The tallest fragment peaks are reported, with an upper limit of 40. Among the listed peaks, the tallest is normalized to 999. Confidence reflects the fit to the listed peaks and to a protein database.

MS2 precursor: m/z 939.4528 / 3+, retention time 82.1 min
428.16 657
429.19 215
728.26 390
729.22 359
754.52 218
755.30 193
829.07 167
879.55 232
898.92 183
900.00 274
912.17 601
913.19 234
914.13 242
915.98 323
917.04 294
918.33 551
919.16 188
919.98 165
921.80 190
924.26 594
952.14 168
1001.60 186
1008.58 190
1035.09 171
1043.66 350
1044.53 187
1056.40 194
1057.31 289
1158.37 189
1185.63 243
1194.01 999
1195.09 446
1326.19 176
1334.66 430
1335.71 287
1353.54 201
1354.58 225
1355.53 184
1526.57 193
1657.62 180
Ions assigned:
m/z 829.07: b16++
m/z 914.13: y19++
m/z 915.98: y27+++
m/z 1056.40: b21-H2O++ or y11-NH3
m/z 1057.31: y22++ or b21-NH3++
m/z 1158.37: b11
m/z 1194.01: y24++
Possible sequences:
#1 ATTRC(cam)LEGTAPPAMAQSDAEALAGALDK (prob. 65%)
#2 anything else (prob. 35%)
Measured neutral mass: 2815.337 Da

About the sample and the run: The digest was prepared with trypsin. Fragmentation by CID. Fragment tolerance: 0.5 m/z.